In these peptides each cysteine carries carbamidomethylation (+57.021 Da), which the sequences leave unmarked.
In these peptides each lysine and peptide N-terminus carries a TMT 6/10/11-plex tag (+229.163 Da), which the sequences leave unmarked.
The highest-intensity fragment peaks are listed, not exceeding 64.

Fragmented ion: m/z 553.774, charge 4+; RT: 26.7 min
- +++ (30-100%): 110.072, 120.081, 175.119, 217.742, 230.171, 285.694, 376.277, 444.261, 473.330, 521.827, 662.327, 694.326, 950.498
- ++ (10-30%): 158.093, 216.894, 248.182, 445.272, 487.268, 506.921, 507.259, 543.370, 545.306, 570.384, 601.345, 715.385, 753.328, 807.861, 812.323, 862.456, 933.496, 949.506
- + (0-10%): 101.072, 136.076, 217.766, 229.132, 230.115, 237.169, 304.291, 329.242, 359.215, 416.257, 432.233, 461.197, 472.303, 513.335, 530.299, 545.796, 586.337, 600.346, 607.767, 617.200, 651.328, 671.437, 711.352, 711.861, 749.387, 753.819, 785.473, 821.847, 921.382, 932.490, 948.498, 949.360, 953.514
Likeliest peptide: SDFDPGQDTYQHPPK plus a sodium ion in place of a proton (+21.982 Da), site not determined - 40%
Measured neutral mass: 2211.067 Da
Peak labels: 694.326 [b4], 473.330 [y2], 110.072 [immonium H], 285.694 [y3++], 120.081 [immonium F], 230.171 [cleaved tag], 376.277 [y1], 507.259 [y11+++ M+1], 570.384 [y3], 506.921 [y11+++], 432.233 [b2], 237.169 [y2++], 136.076 [immonium Y], 711.352 [y10++], 101.072 [immonium Q], 821.847 [b12++]

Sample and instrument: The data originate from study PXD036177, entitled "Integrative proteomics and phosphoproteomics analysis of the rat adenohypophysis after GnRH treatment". Origin (species): Rattus norvegicus. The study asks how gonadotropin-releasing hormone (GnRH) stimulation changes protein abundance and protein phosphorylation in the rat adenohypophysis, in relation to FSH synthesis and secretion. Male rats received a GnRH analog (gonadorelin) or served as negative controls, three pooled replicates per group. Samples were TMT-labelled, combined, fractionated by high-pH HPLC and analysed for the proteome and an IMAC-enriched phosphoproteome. Sample details: material: adenohypophysis; multiplexed conditions: negative control and GnRH (gonadorelin) treated. Protein cleavage by trypsin. Instrument and fragmentation method: Q Exactive HF, HCD.